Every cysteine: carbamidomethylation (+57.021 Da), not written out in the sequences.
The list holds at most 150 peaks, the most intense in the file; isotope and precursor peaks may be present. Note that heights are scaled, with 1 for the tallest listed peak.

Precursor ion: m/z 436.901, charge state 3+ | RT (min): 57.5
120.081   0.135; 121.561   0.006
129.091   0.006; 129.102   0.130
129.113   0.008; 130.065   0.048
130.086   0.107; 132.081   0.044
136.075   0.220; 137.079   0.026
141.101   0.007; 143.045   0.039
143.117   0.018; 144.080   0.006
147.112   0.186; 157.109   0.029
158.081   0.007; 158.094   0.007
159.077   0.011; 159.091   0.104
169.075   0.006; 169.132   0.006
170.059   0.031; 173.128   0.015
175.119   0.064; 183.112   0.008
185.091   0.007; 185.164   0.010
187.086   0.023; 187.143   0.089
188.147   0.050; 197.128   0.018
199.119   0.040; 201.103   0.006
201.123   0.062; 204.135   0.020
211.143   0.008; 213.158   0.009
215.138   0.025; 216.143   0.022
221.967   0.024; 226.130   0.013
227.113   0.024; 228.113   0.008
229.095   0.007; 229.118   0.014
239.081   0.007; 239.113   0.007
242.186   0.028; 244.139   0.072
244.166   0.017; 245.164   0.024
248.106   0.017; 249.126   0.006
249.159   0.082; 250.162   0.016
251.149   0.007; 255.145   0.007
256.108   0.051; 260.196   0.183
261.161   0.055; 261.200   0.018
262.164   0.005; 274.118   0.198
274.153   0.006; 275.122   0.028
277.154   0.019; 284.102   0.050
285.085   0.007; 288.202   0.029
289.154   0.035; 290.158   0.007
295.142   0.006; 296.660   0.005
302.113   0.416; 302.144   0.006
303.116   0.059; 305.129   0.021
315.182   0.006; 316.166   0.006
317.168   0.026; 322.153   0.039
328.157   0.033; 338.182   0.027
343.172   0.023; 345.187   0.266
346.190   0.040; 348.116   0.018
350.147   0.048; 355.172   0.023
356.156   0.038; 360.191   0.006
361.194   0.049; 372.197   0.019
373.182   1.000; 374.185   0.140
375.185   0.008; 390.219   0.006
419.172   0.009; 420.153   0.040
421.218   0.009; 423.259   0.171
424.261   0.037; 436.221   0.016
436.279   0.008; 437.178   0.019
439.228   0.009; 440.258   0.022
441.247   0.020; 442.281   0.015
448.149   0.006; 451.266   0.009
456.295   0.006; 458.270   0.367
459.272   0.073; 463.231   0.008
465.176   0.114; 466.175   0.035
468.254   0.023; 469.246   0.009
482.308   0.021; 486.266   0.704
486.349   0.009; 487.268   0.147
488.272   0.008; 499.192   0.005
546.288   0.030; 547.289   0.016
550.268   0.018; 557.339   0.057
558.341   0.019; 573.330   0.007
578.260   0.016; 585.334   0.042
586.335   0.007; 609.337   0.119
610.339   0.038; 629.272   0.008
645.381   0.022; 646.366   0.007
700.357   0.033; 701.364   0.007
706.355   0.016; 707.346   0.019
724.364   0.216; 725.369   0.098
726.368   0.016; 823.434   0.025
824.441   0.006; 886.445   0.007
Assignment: RSELVN[+0.9840]WYLK (0.99)
Modifications: deamidation on N6 | Molecular formula: C61H93N15O17 | Theoretical neutral mass: 1307.6874 Da | Explained intensity: 76% | Bond coverage: 8 of 9 | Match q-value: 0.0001 | Protein match: DNA replication licensing factor MCM6 (Mcm6, P97311) | Organism: Mus musculus | Precursor neutral mass: 1307.681 Da
Marked peaks: 129.102 -> y1-H2O, 129.113 -> a1, 130.086 -> y1-NH3, 136.075 -> Y immonium, 137.079 -> Y immonium iso1, 147.112 -> y1, 159.091 -> W immonium, 185.164 -> int LV-CO, 213.158 -> int LV, 226.130 -> b2-H2O, 227.113 -> b2-NH3, 242.186 -> y2-H2O, 244.139 -> b2, 249.159 -> int YL-CO, 250.162 -> int YL-CO iso1, 260.196 -> y2, 261.200 -> y2 iso1, 274.118 -> int N[+0.9840]W-CO, 275.122 -> int N[+0.9840]W-CO iso1, 277.154 -> int YL, 296.660 -> y4-NH3++, 302.113 -> int N[+0.9840]W, 303.116 -> int N[+0.9840]W iso1, 322.153 -> int WY-CO, 345.187 -> a3, 346.190 -> a3 iso1, 350.147 -> int WY, 355.172 -> b3-H2O, 356.156 -> b3-NH3, 373.182 -> b3, 374.185 -> b3 iso1, 375.185 -> b3 iso2, 423.259 -> y3, 424.261 -> y3 iso1, 458.270 -> a4, 459.272 -> a4 iso1, 463.231 -> int WYL, 465.176 -> int N[+0.9840]WY, 466.175 -> int N[+0.9840]WY iso1, 468.254 -> b4-H2O, 486.266 -> b4, 487.268 -> b4 iso1, 488.272 -> b4 iso2, 557.339 -> a5, 558.341 -> a5 iso1, 578.260 -> int N[+0.9840]WYL, 585.334 -> b5, 586.335 -> b5 iso1, 609.337 -> y4, 610.339 -> y4 iso1, 700.357 -> b6, 701.364 -> b6 iso1, 724.364 -> y5, 725.369 -> y5 iso1, 726.368 -> y5 iso2, 823.434 -> y6, 824.441 -> y6 iso1, 886.445 -> b7

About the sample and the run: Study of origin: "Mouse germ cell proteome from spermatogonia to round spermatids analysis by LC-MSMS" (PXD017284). Source species: Mus musculus. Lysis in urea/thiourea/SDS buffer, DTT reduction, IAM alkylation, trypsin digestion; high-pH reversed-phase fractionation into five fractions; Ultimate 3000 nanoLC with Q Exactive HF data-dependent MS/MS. Conditions of this sample: material: male germ cells; fraction: fraction 3. Enzyme used for proteolysis: trypsin. These are HCD spectra acquired on Q Exactive HF.